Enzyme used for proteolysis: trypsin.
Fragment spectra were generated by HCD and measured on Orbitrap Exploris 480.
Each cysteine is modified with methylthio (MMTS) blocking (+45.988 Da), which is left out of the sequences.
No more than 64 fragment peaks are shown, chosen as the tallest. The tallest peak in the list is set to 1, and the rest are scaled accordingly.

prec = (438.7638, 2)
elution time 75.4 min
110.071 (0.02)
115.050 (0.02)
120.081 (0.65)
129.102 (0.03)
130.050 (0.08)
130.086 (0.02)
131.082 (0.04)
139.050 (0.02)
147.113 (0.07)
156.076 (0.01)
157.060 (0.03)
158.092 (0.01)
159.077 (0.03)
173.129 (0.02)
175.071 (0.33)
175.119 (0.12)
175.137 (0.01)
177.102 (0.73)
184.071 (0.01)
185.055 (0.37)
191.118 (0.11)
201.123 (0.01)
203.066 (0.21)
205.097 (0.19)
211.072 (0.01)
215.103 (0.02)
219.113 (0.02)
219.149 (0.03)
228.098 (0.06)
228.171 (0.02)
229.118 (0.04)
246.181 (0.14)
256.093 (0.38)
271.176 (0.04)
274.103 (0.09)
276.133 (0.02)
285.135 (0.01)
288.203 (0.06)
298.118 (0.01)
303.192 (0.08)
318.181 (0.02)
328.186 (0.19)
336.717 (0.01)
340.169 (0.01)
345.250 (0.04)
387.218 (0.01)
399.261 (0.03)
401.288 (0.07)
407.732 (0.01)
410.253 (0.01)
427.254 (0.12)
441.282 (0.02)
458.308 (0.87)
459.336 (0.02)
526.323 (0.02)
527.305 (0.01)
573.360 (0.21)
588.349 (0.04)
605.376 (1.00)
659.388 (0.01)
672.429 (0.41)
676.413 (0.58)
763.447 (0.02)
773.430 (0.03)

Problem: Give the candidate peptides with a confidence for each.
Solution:
1. GFVDLVVK | 99%

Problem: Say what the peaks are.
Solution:
120.081 immonium F
129.102 y1-H2O
130.086 y1-NH3
147.113 y1
177.102 a2
205.097 b2
228.171 y2-H2O
246.181 y2
328.186 int. VDL
336.717 y6^2
345.250 y3
410.253 y7^2
427.254 int. VDLV
573.360 y5
672.429 y6
Likely interfering peptide: DSAFGLLR, 2+, precursor 439.74. Ions: y1 175.119, b2 203.066, b3 274.103, y2 288.203, y3 401.288, y4 458.308, y5 605.376, y6 676.413, y7 763.447